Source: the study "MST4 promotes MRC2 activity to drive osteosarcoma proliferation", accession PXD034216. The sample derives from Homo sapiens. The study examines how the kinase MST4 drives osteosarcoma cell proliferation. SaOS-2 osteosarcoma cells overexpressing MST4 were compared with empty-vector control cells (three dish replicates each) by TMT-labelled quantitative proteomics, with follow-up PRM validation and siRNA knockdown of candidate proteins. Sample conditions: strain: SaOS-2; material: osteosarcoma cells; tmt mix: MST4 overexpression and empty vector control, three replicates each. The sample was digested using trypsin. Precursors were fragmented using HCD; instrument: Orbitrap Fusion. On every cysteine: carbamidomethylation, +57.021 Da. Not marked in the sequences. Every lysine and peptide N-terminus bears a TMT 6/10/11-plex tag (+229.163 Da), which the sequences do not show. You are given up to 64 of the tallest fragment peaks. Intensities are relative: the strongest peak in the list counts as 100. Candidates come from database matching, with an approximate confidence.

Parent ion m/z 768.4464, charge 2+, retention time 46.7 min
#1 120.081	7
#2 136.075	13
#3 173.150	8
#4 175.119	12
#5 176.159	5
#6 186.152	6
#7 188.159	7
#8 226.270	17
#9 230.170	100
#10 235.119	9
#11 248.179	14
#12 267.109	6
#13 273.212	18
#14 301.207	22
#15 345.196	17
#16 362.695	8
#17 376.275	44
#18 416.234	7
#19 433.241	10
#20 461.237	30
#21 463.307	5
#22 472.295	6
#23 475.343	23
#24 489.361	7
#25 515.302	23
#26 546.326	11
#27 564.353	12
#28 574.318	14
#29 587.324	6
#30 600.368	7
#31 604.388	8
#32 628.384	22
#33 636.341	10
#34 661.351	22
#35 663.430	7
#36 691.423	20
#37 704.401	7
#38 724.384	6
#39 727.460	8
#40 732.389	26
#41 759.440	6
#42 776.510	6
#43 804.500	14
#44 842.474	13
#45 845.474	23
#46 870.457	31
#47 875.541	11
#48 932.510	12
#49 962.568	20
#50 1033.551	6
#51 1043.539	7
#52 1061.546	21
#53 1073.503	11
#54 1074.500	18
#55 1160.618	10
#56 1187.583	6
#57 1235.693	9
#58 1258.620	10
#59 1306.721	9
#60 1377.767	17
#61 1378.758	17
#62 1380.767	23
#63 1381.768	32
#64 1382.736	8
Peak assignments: 376.275 y1 +K, 475.343 y2 +V, 604.388 y3 +E, 691.423 y4 +S, 804.500 y5 +L, 875.541 y6 +A, 962.568 y7 +S, 1235.693 y9 +CL, 301.207 b1 +A, 461.237 b2 +C, 574.318 b3 +L, 661.351 b4 +S, 732.389 b5 +A, 845.474 b6 +L, 932.510 b7 +S, 1061.546 b8 +E, 1160.618 b9 +V, 1043.539 b8-H2O, 273.212 a1, 433.241 a2, 546.326 a3, 1033.551 a8, 759.440 prec-H2O^2, 230.170 intact tag
Plausible peptides:
* ACLSALSEVK - 99%
PTMs: only the fixed ones | Chemical formula: C61[13C]8H120N14[15N]2O20S | Backbone bonds with an ion: 9 of 9 | Protein: Phosphatidylinositol 4-kinase alpha (PI4KA, P42356) | Location: 1760-1769 | Species: Homo sapiens | Precursor neutral mass: 1534.878 Da | Order not fixed by the main ion series: none